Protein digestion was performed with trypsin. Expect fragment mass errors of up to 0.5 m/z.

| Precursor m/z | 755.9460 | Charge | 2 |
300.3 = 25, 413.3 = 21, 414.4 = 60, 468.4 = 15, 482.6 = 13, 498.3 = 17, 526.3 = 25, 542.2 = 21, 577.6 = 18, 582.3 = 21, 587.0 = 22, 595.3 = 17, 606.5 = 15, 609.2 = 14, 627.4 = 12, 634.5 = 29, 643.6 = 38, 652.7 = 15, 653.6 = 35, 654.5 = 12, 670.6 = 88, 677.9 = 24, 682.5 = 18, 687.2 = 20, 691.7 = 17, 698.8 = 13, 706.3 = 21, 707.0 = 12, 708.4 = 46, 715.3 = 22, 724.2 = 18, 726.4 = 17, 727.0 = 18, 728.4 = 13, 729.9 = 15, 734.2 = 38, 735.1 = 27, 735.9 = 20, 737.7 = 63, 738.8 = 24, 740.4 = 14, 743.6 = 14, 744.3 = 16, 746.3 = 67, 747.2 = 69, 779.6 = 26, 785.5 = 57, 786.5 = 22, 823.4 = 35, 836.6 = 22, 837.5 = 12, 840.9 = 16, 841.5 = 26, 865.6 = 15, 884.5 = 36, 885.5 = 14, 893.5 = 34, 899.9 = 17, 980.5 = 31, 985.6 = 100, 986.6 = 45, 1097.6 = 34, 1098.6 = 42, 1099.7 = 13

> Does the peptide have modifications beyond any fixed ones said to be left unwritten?
No, there is none to report.

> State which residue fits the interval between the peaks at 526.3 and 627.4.
Gap 101.1: threonine (T), residue mass 101.0.

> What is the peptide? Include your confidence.
LGEIITVDQKPGLK (confidence 99%)

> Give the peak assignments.
300.3 b3 or y3-NH3 | 413.3 b4 | 414.4 y4 | 498.3 a5 | 526.3 b5 | 542.2 y5 | 606.5 y11++ | 627.4 b6 | 670.6 y6 | 708.4 b7-H2O | 726.4 b7 | 747.2 precursor-H2O++ | 785.5 y7 | 786.5 y7 iso1 | 841.5 b8 | 884.5 y8 | 885.5 y8 iso1 | 985.6 y9 | 986.6 y9 iso1 | 1097.6 b10 | 1098.6 y10 | 1099.7 y10 iso1

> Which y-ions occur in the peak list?
y4, y5, y6, y7, y8, y9, y10 and y11.

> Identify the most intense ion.
m/z 985.6 is labelled y9, which refers to the last 9 residues (TVDQKPGLK), charge 1+.

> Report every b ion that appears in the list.
b4, b5, b6, b7, b8 and b10.